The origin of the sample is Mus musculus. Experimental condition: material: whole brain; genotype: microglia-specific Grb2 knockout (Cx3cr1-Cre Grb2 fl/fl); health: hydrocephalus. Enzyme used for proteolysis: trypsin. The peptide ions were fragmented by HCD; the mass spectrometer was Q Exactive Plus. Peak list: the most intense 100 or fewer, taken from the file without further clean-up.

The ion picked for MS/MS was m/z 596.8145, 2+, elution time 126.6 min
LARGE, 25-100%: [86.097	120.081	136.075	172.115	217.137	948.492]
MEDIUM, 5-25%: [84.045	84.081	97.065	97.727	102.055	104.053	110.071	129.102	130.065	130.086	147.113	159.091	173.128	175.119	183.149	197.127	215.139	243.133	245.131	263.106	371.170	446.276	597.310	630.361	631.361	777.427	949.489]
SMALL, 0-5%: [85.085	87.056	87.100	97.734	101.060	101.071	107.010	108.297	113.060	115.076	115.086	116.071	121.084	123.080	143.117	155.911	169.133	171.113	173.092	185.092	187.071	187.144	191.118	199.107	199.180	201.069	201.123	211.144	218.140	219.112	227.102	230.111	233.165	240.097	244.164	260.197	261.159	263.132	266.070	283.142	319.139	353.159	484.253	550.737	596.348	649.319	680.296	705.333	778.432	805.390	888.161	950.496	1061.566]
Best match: MIGNFPSWLK (confidence 0.99)
Modifications: none
Molecular formula: C57H85N13O13S
Calculated monoisotopic mass: 1191.6111 Da
Explained intensity: 61%
Backbone bonds with an ion: 7 of 9
Observed mass: 1191.614 Da
Order not fixed by the main ion series: G3-N4, P6-S7
Peak labels: 147.113 y1 +K, 260.197 y2 +L, 446.276 y3 +W, 630.361 y5 +PS, 777.427 y6 +F, 948.492 y8 +GN, 1061.566 y9 +I, 245.131 b2 +MI, 129.102 y1-H2O, 130.086 y1-NH3, 217.137 a2, 143.117 internal IG-CO, 171.113 internal IG, 185.092 internal PS, 319.139 internal GNF, 353.159 internal PSW-H2O, 371.170 internal PSW, 484.253 internal PSWL, 84.081 immonium K-NH3, 86.097 immonium L/I, 87.056 immonium N, 104.053 immonium M, 120.081 immonium F, 159.091 immonium W, 85.085 immonium K-NH3 iso1, 87.100 immonium L/I iso1, 121.084 immonium F iso1, 218.140 a2 iso1, 631.361 y5 iso1, 778.432 y6 iso1, 949.489 y8 iso1, 950.496 y8 iso2